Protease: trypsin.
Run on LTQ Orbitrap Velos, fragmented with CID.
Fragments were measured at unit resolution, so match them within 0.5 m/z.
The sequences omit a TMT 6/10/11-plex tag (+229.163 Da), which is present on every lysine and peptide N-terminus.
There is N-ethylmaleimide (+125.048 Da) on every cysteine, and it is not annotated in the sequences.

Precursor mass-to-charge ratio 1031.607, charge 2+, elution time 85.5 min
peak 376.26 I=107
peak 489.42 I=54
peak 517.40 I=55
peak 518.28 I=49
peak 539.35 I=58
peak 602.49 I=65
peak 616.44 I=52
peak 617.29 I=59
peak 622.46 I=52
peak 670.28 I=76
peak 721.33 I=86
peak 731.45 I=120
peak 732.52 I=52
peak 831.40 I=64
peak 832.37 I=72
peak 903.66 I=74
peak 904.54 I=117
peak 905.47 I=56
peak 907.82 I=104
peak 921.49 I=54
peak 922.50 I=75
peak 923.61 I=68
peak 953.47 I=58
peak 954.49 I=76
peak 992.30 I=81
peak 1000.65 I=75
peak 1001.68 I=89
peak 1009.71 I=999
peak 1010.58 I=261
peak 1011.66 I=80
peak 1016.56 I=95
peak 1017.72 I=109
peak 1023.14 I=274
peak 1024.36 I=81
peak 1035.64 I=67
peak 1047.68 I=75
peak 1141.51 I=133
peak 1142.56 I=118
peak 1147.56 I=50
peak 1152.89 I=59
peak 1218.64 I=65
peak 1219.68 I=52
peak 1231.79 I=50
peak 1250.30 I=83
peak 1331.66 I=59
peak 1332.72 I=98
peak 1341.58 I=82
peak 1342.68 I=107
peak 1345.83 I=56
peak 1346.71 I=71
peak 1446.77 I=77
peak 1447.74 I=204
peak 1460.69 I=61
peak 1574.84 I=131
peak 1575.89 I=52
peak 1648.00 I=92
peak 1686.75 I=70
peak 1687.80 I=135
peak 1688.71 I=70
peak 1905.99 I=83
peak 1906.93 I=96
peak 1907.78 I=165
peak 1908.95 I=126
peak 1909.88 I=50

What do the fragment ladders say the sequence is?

The 2+ precursor at m/z 1031.607 corresponds to a neutral mass of 2061.199 Da.

y series, reading in from the C-terminus, initial value water plus a proton (19.018):
y1 376.26: +357.24 = K(+229.16)
y3 602.49: +226.23 = a gap that fits E + P, or L/I + L/I (order open)
y4 731.45: +128.96 = E
y? 1016.56: +285.11 = a gap that fits C(+125.05) + G, or E + R, or V + W (order open)
y? 1231.79: +215.23 = a gap that fits N + T, or Q + S (order open)
y? 1345.83: +114.04 = N
y? 1446.77: +100.94 = T
Last y -> MH+ (whole peptide): 615.44 = residues not identified by this step

b ions read from the N-terminal end; the starting point is a proton (1.007):
b2 517.40: +516.39 = a gap that fits M + R, or T + W, after taking off the terminal +229.16 (order open)
b? 831.40: +314.00 = a gap that fits Q + W (order open)
b? 1147.56: +316.16 = residues not identified by this step
b? 1218.64: +71.08 = A
b? 1331.66: +113.02 = L/I
b? 1460.69: +129.03 = E
b? 1686.75: +226.06 = a gap that fits E + P, or L/I + L/I (order open)
Difference between MH+ less water and the last b ion: 357.45 = K(+229.16)

Given the precursor mass, the b ion at 517.40 and the y ion at 1446.77 break bonds that are 99.04 apart: V
Given the precursor mass, the b ion at 1147.56 and the y ion at 1016.56 break bonds that are 100.91 apart: T

Together the steps give [516.39]VTN[215.23]TALE[226.06]K, with each open stretch written as its mass. Mass does not tell L from I, so L stands for either.

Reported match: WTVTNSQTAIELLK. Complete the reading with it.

516.39: [TMT6plex]-WT, 516.290 by calculation
215.23: SQ, 215.091 by calculation
226.06: LL, 226.168 by calculation
Whole peptide: calculated 2061.188 Da, measured 2061.199.

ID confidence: 0.99
Assignments: y4 731.45, y1 376.26, y7 1016.56, y11 1446.77, b13 1686.75, y3 602.49, b9 1218.64, b5 831.40, b11 1460.69, b10 1331.66, y10 1345.83, b2 517.40, b9 iso1 1219.68, y4 iso1 732.52, y9 1231.79, b8 1147.56